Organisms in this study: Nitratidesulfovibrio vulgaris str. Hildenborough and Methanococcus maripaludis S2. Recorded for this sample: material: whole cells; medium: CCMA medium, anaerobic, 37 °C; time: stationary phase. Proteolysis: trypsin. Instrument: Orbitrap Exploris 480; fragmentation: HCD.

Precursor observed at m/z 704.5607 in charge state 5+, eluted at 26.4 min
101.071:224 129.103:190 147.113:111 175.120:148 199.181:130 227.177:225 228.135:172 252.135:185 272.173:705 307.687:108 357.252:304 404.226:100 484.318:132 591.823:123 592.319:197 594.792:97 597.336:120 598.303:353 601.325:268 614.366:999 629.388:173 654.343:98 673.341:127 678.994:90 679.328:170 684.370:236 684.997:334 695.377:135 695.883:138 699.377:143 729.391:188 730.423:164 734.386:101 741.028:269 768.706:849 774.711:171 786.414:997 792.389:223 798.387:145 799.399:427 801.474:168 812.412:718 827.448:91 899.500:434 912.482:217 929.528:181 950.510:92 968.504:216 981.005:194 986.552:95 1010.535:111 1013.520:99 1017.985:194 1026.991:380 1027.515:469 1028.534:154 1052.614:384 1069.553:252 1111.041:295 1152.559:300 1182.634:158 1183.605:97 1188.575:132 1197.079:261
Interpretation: IGKDGIHGATFSSEELHEGSPATAVQIGDPITQR (90%)
Chemical formula: C151H240N44O53
Precursor mass error: +6.6 ppm
Protein: Phosphoribosylformylglycinamidine synthase subunit PurL (purL, Q726B8)
Residues whose order the peaks leave open: I1-T10, F11-S20, P21-A22, V25-Q26, P30-I31, T32-Q33
Identified fragments: 101.071 = imm Q | 175.120 = y1 | 307.687 = y5++ | 404.226 = y3 | 597.336 = y5-NH3 | 614.366 = y5 | 684.997 = b20+++ | 729.391 = y6 | 741.028 = b22+++ | 774.711 = b23+++ | 786.414 = y7 | 798.387 = b24+++ | 899.500 = y8 | 950.510 = b10 | 1010.535 = y9-NH3 | 1017.985 = b20-H2O++ | 1026.991 = b20++ | 1111.041 = b22++ | 1152.559 = b23-H2O++ | 1188.575 = b24-NH3++ | 1197.079 = b24++